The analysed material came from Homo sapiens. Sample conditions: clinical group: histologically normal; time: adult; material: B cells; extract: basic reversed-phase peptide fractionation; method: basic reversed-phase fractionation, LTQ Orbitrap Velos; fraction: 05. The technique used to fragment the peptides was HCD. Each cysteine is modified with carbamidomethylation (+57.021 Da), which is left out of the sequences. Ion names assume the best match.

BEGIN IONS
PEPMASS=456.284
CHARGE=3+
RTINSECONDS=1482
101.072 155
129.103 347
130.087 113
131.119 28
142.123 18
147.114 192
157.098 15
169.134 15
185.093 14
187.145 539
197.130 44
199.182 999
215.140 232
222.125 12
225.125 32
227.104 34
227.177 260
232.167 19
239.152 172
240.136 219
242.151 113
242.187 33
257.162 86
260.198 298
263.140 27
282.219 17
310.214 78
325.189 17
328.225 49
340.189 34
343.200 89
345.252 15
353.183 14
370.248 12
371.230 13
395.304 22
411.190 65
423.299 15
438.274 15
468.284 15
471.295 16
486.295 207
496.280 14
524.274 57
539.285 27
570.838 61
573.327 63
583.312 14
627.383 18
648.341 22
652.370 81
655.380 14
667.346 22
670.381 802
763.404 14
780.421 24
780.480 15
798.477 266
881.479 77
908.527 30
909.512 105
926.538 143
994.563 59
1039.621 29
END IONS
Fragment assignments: 101.07: Q immonium, 129.10: y1-H2O, 130.09: y1-NH3, 147.11: y1, 157.10: int. PS-CO, 185.09: int. PS, 187.15: int. LT-CO, 197.13: int. LT-H2O, 199.18: a2, 215.14: int. LT, 227.10: int. PE, 227.18: b2, 242.15: int. LQ, 242.19: y2-H2O, 257.16: int. QK, 260.20: y2, 310.21: b3-H2O, 325.19: int. TLQ-H2O, 328.23: b3, 340.19: int. PEL, 343.20: int. TLQ, 370.25: int. LQK, 371.23: y3-H2O, 411.19: int. PSPE, 423.30: b4-H2O, 468.28: y4-H2O, 471.30: int. TLQK, 486.30: y4, 524.27: int. PSPEL, 570.84: y10++, 573.33: y5, 627.38: y11++, 652.37: y6-H2O, 670.38: y6, 798.48: y7, 908.53: y8-H2O, 909.51: y8-NH3, 926.54: y8, 1039.62: y9
Proposed sequence: LLTLQKPSPELK
ID confidence: very strong
Modified residues: none
Intensity explained: 86%
Protein: Talin-1 (TLN1, Q9Y490)
Protein's organism: Homo sapiens
Neutral mass: 1365.830 Da